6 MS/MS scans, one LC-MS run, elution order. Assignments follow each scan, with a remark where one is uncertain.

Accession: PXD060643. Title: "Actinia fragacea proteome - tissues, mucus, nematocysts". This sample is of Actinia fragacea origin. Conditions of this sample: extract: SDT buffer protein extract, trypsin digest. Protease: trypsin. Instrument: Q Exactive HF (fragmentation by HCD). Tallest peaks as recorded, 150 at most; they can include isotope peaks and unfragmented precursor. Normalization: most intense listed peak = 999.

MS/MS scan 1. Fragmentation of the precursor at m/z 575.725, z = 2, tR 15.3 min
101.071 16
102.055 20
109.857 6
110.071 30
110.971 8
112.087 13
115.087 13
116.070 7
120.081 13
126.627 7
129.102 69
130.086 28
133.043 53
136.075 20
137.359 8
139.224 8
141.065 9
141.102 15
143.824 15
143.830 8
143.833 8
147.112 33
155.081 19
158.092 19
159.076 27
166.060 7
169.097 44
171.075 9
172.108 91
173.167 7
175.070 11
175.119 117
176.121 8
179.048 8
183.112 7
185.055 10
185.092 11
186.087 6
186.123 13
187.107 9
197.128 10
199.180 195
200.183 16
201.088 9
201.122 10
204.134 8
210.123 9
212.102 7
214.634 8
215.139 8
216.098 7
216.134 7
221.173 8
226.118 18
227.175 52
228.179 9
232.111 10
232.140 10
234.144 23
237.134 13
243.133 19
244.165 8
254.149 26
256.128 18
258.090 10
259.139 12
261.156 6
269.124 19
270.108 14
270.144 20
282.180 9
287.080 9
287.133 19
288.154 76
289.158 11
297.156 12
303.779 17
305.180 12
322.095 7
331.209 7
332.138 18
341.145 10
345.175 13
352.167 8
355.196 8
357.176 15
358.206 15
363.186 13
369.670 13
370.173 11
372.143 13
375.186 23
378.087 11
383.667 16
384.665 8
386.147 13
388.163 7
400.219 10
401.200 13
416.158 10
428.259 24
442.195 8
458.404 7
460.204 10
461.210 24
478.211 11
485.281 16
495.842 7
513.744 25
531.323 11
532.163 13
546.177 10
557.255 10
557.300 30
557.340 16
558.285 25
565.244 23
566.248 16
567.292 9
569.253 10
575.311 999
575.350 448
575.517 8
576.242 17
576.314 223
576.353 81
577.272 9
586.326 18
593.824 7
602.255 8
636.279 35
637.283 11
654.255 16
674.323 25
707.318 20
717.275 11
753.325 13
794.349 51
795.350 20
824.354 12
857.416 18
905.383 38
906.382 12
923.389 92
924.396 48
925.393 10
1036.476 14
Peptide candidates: no peptide assigned
Neutral mass: 1149.435 Da

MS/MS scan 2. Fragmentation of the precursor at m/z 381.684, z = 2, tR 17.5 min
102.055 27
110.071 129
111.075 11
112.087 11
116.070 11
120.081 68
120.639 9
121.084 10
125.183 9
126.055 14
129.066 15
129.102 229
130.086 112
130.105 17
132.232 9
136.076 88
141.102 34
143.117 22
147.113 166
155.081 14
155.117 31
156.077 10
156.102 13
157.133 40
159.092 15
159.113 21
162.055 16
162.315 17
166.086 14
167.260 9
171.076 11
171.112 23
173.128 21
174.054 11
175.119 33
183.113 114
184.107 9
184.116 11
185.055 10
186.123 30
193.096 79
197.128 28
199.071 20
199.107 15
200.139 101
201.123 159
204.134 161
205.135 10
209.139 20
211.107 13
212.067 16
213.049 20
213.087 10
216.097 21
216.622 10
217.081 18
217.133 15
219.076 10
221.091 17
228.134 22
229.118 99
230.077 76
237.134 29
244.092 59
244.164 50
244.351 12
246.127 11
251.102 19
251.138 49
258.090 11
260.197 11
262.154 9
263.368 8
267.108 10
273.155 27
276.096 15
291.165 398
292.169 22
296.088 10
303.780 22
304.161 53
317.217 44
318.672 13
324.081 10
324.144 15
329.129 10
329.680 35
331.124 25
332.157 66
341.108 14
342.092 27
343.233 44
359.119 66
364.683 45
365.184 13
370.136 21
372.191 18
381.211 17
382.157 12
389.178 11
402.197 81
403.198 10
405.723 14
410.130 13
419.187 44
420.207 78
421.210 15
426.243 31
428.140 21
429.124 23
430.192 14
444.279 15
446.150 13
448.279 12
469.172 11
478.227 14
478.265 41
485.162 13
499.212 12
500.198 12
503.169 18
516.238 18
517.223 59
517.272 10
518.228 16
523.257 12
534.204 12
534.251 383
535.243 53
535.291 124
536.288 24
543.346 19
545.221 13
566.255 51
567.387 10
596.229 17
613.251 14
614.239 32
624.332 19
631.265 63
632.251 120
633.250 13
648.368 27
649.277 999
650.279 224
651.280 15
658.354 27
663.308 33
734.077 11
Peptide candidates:
1) LDNSDAK, 95%
Explained intensity: 46%; Neutral mass: 761.353 Da
Ion assignments:
m/z 129.102: y1-H2O
m/z 130.086: y1-NH3
m/z 130.105: y1-H2O M+1
m/z 147.113: y1
m/z 200.139: y2-H2O
m/z 201.123: a2
m/z 211.107: b2-H2O
m/z 229.118: b2
m/z 230.077: DN internal
m/z 402.197: y4-H2O
m/z 403.198: y4-H2O M+1
m/z 420.207: y4
m/z 421.210: y4 M+1
m/z 430.192: b4
m/z 516.238: y5-H2O
m/z 517.223: y5-NH3
m/z 518.228: y5-NH3 M+1
m/z 534.251: y5
m/z 545.221: b5
m/z 631.265: y6-H2O
m/z 632.251: y6-NH3
m/z 633.250: y6-NH3 M+1
m/z 649.277: y6
m/z 650.279: y6 M+1
m/z 651.280: y6 M+2

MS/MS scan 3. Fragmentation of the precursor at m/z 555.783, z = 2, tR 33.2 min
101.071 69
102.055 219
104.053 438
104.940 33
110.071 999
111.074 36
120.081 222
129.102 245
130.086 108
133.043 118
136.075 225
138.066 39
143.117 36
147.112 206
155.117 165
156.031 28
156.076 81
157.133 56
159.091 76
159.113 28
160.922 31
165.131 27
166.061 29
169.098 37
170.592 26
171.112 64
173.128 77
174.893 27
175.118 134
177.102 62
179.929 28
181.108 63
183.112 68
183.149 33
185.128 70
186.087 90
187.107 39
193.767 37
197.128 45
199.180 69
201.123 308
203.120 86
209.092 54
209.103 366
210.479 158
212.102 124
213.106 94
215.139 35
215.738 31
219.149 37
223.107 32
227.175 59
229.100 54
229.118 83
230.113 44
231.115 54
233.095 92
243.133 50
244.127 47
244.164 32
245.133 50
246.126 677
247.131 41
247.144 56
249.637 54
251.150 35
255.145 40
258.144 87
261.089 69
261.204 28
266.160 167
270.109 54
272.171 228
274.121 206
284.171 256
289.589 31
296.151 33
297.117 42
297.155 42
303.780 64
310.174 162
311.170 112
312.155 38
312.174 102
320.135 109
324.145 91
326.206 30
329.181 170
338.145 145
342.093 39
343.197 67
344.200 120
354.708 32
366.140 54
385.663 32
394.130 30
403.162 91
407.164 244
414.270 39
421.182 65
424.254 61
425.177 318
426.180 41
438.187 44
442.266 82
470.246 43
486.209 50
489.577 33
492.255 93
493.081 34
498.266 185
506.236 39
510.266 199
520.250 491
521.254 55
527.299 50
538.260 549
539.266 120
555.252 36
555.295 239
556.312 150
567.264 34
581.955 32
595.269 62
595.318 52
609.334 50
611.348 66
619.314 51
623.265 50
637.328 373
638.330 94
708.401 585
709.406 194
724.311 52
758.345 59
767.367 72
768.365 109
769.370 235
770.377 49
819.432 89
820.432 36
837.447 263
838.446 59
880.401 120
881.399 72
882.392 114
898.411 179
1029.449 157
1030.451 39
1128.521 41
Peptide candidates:
1) C(cam)IEPLPEPR, 85%
Explained intensity: 20%; Neutral mass: 1109.551 Da
Ion assignments:
m/z 102.055: immonium E
m/z 133.043: a1
m/z 175.118: y1
m/z 246.126: a2
m/z 247.131: a2 M+1
m/z 249.637: y4++
m/z 255.145: y2-NH3
m/z 272.171: y2
m/z 274.121: b2
m/z 354.708: y6++
m/z 403.162: b3
m/z 498.266: y4
m/z 611.348: y5
m/z 708.401: y6
m/z 709.406: y6 M+1
m/z 819.432: y7-H2O
m/z 820.432: y7-H2O M+1
m/z 837.447: y7
m/z 838.446: y7 M+1

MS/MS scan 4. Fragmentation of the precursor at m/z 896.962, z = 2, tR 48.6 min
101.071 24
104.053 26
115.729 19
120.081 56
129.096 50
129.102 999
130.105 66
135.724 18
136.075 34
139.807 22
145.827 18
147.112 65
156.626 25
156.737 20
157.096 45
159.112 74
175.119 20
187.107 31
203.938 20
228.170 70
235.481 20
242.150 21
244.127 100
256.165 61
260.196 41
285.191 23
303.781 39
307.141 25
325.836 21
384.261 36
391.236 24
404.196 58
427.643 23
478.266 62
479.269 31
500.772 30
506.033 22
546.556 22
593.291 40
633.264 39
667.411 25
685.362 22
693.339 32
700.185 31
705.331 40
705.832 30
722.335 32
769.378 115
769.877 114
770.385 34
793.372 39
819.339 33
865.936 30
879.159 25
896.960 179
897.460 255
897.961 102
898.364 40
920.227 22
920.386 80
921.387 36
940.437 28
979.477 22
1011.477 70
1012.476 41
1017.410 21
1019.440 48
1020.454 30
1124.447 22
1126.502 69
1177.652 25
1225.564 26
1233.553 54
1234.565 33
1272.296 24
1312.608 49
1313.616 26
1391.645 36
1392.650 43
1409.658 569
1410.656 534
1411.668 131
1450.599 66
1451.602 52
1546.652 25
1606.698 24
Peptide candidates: no peptide assigned
Neutral mass: 1791.909 Da

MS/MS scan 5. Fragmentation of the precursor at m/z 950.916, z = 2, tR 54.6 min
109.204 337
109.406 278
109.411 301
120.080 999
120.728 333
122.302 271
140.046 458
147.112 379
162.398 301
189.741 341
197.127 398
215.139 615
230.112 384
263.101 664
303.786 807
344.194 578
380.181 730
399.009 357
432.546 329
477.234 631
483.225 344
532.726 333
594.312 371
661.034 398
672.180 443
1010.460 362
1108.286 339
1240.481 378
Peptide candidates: no reliable match
Neutral mass: 1899.817 Da

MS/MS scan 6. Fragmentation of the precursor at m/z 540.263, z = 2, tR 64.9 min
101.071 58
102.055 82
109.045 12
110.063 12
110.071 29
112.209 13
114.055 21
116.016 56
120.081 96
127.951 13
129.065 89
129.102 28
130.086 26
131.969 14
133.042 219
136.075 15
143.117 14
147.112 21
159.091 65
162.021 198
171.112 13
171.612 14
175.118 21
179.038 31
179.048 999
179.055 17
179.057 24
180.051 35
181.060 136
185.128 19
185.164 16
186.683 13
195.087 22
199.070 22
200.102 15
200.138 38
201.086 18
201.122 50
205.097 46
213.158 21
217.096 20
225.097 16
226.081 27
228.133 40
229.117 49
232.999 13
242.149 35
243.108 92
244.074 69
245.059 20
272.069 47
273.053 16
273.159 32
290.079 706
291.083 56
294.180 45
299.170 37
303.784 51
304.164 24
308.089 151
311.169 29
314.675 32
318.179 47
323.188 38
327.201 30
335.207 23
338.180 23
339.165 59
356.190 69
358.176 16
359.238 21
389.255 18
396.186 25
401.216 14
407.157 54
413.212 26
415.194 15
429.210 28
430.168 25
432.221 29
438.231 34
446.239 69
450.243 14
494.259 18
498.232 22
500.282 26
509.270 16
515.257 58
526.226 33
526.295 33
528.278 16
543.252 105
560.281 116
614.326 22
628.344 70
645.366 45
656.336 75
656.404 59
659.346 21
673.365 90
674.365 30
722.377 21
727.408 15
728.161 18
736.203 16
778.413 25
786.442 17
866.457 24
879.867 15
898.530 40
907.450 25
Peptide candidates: no reliable match
Neutral mass: 1078.511 Da